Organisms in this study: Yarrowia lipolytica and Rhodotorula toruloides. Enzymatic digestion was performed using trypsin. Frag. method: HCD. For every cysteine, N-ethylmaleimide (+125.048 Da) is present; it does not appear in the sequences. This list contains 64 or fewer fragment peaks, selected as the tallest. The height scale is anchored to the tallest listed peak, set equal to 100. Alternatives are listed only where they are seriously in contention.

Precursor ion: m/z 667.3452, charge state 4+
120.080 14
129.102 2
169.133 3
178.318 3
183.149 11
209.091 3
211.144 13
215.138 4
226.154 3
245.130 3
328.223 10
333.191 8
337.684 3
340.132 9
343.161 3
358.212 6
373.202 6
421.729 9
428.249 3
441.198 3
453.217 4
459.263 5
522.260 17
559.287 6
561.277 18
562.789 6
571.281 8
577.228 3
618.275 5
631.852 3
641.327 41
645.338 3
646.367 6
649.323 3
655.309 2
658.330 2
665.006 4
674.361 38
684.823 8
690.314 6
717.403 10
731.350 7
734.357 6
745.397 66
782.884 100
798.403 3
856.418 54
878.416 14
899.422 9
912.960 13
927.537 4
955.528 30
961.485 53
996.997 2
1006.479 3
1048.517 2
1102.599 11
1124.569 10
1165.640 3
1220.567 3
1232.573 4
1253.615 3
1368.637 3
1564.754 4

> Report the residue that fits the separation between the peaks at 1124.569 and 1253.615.
The residue mass of glutamate (E) is 129.043, which matches the gap of 129.046.

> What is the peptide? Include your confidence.
RFEAGLAPLFPVDEPKPNEPEWK
Assignment confidence: 99%

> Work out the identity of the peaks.
120.080: imm F, 129.102: y1-H2O, 183.149: PL-CO internal, 211.144: PL internal, 226.154: PK internal, 245.130: FP internal, 333.191: y2, 337.684: b6++, 358.212: PLF internal, 373.202: b7++, 421.729: b8++, 441.198: PVDE internal, 522.260: y13+++, 559.287: y4, 561.277: b5, 562.789: y9++, 571.281: y14+++, 641.327: y16+++, 646.367: a6, 665.006: y17+++, 674.361: b6, 684.823: y11++, 717.403: a7, 734.357: y12++, 745.397: b7, 782.884: y13++, 856.418: y14++, 899.422: y7, 912.960: y15++, 927.537: a9, 955.528: b9, 961.485: y16++, 996.997: y17++, 1102.599: b10, 1124.569: y9, 1253.615: y10, 1368.637: y11, 1564.754: y13

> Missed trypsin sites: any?
1, C-terminal to R1.

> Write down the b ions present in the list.
b5, b6, b7, b8, b9 and b10.